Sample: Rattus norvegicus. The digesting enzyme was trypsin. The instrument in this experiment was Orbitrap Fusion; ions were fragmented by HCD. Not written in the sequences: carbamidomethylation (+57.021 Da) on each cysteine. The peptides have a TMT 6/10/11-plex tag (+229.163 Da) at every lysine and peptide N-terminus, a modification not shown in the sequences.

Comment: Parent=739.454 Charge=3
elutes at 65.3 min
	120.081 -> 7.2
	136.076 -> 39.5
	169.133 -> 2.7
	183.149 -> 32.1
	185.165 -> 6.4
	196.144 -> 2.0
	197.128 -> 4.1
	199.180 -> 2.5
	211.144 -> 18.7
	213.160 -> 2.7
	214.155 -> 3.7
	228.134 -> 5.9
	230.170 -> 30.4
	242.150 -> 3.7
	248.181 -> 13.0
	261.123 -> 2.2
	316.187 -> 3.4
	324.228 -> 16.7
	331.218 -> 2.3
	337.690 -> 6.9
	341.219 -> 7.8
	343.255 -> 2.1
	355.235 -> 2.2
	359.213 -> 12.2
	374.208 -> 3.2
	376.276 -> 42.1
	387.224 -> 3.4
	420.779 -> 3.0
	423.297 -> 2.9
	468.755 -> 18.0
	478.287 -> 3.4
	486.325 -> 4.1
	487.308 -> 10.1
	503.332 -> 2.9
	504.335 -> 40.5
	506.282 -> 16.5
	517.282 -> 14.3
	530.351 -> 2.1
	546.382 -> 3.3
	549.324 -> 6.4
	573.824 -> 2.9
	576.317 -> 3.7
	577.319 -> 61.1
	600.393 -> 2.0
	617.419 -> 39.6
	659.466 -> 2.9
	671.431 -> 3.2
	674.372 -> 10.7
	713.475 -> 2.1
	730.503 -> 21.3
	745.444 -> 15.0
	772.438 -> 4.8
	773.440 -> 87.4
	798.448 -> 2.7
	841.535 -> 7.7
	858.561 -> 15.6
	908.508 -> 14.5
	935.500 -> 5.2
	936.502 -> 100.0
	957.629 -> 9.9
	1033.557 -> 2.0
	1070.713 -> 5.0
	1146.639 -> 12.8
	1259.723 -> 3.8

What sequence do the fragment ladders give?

For precursor m/z 739.454 and charge 3+: neutral mass 2215.340 Da.

The y ladder begins at 19.018 (water plus a proton) and is read from the C-terminus:
y1 376.276: +357.258 = K(+229.16)
y2 504.335: +128.059 = Q
y3 617.419: +113.084 = L/I
y4 730.503: +113.084 = L/I
y5 858.561: +128.058 = Q
y6 957.629: +99.068 = V
y7 1070.713: +113.084 = L/I
From the final y ion to the whole peptide (MH+): 1145.63 = an unassigned stretch

b ladder (N-terminus first), start = proton (1.007):
b1 359.213: +358.206 = E with the terminal +229.16
b2 506.282: +147.069 = F
b3 577.319: +71.037 = A
b4 674.372: +97.053 = P
b5 773.440: +99.068 = V
b6 936.502: +163.062 = Y
b7 1033.557: +97.055 = P
b8 1146.639: +113.082 = L/I
b9 1259.723: +113.084 = L/I

Peptide: EFAPVYPILVQLLQK | calculated mass: 2215.339 Da. The mass differences alone cannot distinguish L from I.

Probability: 99%
Assignments:
120.081 imm F
136.076 imm Y
169.133 int(PV-CO)
183.149 int(PI-CO)
185.165 int(LV-CO)
197.128 int(PV)
211.144 int(PI)
213.160 int(LV)
214.155 int(QL-CO)
228.134 int(VQ)
230.170 whole tag
242.150 int(QL)
261.123 int(YP)
324.228 int(PIL)
331.218 a1
341.219 int(LVQ)
355.235 int(QLL)
359.213 b1
374.208 int(YPI)
376.276 y1
423.297 int(PILV)
478.287 a2
486.325 y2-H2O
487.308 y2-NH3
504.335 y2
506.282 b2
549.324 a3
577.319 b3
600.393 y3-NH3
617.419 y3
674.372 b4
713.475 y4-NH3
730.503 y4
745.444 a5
773.440 b5
841.535 y5-NH3
858.561 y5
908.508 a6
936.502 b6
957.629 y6
1033.557 b7
1070.713 y7
1146.639 b8
1259.723 b9